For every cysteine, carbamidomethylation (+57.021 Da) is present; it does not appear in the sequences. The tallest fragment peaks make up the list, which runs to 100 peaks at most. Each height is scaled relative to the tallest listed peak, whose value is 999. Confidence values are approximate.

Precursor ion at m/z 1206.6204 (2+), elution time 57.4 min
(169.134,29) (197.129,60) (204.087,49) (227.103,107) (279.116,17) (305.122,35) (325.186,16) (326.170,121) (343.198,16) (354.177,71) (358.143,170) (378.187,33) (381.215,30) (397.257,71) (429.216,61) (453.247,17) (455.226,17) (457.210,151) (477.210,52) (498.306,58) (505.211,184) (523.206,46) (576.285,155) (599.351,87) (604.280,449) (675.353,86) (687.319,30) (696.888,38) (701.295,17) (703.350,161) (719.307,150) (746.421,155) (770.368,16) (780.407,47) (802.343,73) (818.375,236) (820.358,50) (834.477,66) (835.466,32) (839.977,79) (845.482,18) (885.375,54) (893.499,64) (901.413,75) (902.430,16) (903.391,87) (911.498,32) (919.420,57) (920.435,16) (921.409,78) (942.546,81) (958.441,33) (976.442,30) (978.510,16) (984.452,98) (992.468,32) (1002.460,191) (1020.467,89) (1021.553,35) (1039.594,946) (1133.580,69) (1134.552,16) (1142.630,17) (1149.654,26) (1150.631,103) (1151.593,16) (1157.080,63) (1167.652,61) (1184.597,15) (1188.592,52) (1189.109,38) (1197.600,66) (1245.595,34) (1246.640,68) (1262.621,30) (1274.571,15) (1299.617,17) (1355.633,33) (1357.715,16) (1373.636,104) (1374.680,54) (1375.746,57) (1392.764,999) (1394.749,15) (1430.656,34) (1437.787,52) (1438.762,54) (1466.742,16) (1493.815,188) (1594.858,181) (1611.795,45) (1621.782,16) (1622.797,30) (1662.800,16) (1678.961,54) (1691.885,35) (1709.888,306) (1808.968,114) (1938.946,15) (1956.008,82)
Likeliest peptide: VPEMFVDTTPQQPPVFTTHLK (confidence 0.99)
Formula: C111H170N26O32S | Monoisotopic mass: 2411.2195 Da | Share of listed intensity explained: 78% | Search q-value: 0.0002 | Taxon: Psylliodes chrysocephalus | Measured neutral mass: 2411.226 Da
Fragment matches:
  1392.764 y12
  1039.594 y9
  604.280 b5
  1709.888 y15
  818.375 b7
  1002.460 b9-H2O
  1493.815 y13
  505.211 int. PEMF
  1594.858 y14
  358.143 int. PEM
  703.350 b6
  576.285 a5
  746.421 y6
  457.210 b4
  719.307 int. PEMFVD
  326.170 b3
  1808.968 y16
  227.103 int. PE
  1373.636 b12
  1150.631 y10-NH3
  1020.467 b9
  599.351 y5
  675.353 a6
  1956.008 y17
  942.546 y8
  901.413 b8-H2O
  354.177 int. PQQ
  397.257 y3
  1133.580 b20(2+)
  1197.600 prec-H2O(2+)
  1157.080 y20(2+)
  429.216 a4
  1167.652 y10
  197.129 b2
  498.306 y4
  1375.746 y12-NH3
  919.420 b8
  696.888 y12(2+)
  1691.885 y15-H2O
  1245.595 b11
  1355.633 b12-H2O
  378.187 int. MFV
  169.134 a2
  1149.654 y10-H2O
  845.482 y7
  455.226 int. TPQQ
  279.116 int. MF
  453.247 int. TTHL
  978.510 y17(2+)

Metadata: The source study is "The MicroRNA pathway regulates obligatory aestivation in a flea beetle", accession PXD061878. The sample under study is from Psylliodes chrysocephalus. Conditions of this sample: material: whole body, adult females (pool of 4). Protein cleavage by trypsin. Acquired on Q Exactive with HCD.